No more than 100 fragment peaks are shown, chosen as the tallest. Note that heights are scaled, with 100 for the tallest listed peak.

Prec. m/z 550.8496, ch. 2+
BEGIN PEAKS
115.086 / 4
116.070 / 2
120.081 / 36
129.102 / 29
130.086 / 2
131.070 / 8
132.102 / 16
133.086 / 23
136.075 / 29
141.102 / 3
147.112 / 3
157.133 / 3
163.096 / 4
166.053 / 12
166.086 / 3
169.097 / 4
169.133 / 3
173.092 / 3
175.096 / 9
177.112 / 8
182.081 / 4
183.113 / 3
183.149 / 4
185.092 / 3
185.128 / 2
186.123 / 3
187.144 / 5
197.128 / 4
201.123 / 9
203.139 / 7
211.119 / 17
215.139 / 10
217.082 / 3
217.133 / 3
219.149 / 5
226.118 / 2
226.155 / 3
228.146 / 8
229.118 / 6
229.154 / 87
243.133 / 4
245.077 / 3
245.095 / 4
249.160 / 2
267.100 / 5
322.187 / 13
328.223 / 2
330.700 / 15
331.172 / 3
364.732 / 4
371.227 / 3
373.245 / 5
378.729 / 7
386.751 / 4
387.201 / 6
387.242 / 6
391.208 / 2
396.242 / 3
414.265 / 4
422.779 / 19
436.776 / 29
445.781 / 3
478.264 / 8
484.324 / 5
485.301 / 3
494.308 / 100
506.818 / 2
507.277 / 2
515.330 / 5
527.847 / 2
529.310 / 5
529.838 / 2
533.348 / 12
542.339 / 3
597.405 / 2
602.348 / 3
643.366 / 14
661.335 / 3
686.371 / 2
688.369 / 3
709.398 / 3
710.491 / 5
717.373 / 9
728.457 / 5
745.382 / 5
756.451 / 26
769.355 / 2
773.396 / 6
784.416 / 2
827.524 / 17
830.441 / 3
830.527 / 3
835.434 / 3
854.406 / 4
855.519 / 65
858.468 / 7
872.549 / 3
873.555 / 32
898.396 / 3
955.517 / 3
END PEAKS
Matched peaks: y1 = 132.10; y2 = 229.15; y3 = 328.22; y5 = 597.41; y6 = 710.49; y7 = 873.56; y8++ = 515.33; b2 = 228.15; b3 = 391.21; b5++ = 330.70; b6++ = 387.24; b7 = 872.55; b7++ = 436.78; b8++ = 485.30; y8-NH3++ = 506.82; b2-NH3 = 211.12; b5-NH3 = 643.37; b5-NH3++ = 322.19; b6-NH3 = 756.45; b6-NH3++ = 378.73; b7-NH3 = 855.52; precursor-NH3++ = 542.34; int(VP-CO) = 169.13; int(VP) = 197.13; Imm-Y = 136.08
First choice: ARYIRIVPL [near certain]
Modifications: none
Theoretical neutral mass: 1099.6866 Da
Precursor error: -1.8 ppm
Share of listed intensity explained: 43%
Observed mass: 1099.685 Da
Order taken from the database: none

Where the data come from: The sample material stems from Homo sapiens. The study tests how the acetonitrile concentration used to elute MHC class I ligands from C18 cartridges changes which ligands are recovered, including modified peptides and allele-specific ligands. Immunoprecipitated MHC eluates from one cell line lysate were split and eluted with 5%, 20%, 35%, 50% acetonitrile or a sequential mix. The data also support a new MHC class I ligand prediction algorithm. Sample details: strain: LP-1; material: cell line MHC class I immunopeptides; extract: sequential acetonitrile elution (mix). Protease digestion: not performed. Data were collected with HCD fragmentation on Q Exactive.